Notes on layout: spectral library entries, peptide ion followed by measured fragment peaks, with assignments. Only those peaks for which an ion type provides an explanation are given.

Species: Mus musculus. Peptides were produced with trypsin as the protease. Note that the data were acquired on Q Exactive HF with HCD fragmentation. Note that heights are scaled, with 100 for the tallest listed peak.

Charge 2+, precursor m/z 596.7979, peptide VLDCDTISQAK
<peaks>
m/z:1093.523 i:12 id:y10
m/z:980.436 i:64 id:y9
m/z:865.407 i:16 id:y8
m/z:647.377 i:9 id:y6
m/z:433.241 i:18 id:y4
m/z:213.160 i:18 id:b2
m/z:185.165 i:66 id:a2
m/z:147.113 i:100 id:y1
m/z:130.086 i:56 id:y1-NH3
m/z:129.102 i:68 id:y1-H2O
</peaks>
Confidence: 99%

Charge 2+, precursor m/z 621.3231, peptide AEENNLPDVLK
<peaks>
m/z:1041.560 i:26 id:y9
m/z:1024.523 i:11 id:y9-NH3
m/z:912.520 i:27 id:y8
m/z:798.486 i:15 id:y7
m/z:684.433 i:19 id:y6
m/z:612.818 i:15 id:p-NH3++
m/z:612.316 i:13 id:p-H2O++
m/z:571.346 i:100 id:y5
m/z:312.156 i:19 id:internal PDV
m/z:260.197 i:21 id:y2
m/z:201.087 i:54 id:b2
m/z:173.092 i:51 id:a2
m/z:147.113 i:72 id:y1
m/z:130.086 i:45 id:y1-NH3
m/z:129.103 i:65 id:y1-H2O
m/z:102.055 i:33 id:immonium E
</peaks>
Confidence: 99%

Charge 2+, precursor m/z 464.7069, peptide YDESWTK
<peaks>
m/z:765.342 i:36 id:y6
m/z:747.332 i:4 id:y6-H2O
m/z:650.314 i:14 id:y5
m/z:632.300 i:7 id:y5-H2O
m/z:521.276 i:10 id:y4
m/z:434.238 i:5 id:y3
m/z:279.098 i:8 id:b2
m/z:251.103 i:12 id:a2
m/z:248.161 i:11 id:y2
m/z:159.092 i:8 id:immonium W
m/z:147.113 i:35 id:y1
m/z:136.076 i:100 id:immonium Y
m/z:130.086 i:26 id:y1-NH3
m/z:129.102 i:35 id:y1-H2O
m/z:102.055 i:7 id:immonium E
</peaks>
Confidence: 99%